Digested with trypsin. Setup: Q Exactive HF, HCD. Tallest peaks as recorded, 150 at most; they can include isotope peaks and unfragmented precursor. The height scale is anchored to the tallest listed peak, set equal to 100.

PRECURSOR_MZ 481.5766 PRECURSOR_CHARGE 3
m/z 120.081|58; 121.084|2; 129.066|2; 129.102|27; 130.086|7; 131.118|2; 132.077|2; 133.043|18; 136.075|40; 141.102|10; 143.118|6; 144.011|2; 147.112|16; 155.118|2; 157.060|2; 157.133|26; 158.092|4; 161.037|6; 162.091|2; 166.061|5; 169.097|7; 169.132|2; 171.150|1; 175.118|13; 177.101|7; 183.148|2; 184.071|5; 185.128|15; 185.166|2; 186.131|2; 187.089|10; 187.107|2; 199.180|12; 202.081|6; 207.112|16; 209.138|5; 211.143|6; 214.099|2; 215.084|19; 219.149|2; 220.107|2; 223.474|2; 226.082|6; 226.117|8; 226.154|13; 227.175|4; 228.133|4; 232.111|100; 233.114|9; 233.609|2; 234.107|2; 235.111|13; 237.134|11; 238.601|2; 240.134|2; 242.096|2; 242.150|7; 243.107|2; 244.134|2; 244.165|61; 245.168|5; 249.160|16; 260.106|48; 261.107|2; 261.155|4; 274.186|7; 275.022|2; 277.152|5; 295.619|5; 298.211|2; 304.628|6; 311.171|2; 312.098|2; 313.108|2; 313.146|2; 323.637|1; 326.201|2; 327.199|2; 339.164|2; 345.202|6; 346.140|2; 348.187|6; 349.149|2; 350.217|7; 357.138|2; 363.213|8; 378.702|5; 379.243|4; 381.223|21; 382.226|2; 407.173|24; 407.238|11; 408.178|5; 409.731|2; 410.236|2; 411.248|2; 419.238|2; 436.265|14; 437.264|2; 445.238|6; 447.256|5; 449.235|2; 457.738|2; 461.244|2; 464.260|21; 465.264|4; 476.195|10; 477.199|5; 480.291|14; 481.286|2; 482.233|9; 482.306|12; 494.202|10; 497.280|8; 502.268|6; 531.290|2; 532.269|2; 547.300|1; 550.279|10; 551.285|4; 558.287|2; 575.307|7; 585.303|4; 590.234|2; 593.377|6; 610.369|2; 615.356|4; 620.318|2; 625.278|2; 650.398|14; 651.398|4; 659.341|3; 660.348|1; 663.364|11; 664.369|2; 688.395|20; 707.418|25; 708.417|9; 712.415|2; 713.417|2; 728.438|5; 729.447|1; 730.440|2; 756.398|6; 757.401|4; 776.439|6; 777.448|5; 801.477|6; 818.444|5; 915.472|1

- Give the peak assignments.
  147.11,y1
244.17,y2
381.22,y3
593.38,y5
650.40,y6
707.42,y7
260.11,b2
407.17,b3
494.20,b4
129.10,y1-H2O
130.09,y1-NH3
226.15,y2-H2O
363.21,y3-H2O
818.44,y8-NH3
409.73,y8-NH3^2
242.10,b2-H2O
476.20,b4-H2O
590.23,b5-H2O
133.04,a1
232.11,a2
184.07,int SN-H2O
202.08,int SN
209.14,int VH-CO
228.13,int GGL
237.13,int VH
243.11,int NQ
327.20,int GGLV
349.15,int FSN
350.22,int LVH
407.24,int GLVH
120.08,F immonium
121.08,F immonium+i
233.11,a2+i
245.17,y2+i
261.11,b2+i
382.23,y3+i
408.18,b3+i
410.24,y8-NH3^2+i
477.20,b4-H2O+i
651.40,y6+i
708.42,y7+i

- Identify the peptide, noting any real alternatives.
  C[Carbamidomethyl]VFSNQGGLVHPK, probability 0.99

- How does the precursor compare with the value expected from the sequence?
  Calc. m/z 481.5785, error -3.9 ppm.

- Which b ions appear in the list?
  b2, b3 and b4.

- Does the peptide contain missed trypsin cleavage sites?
  Zero missed sites.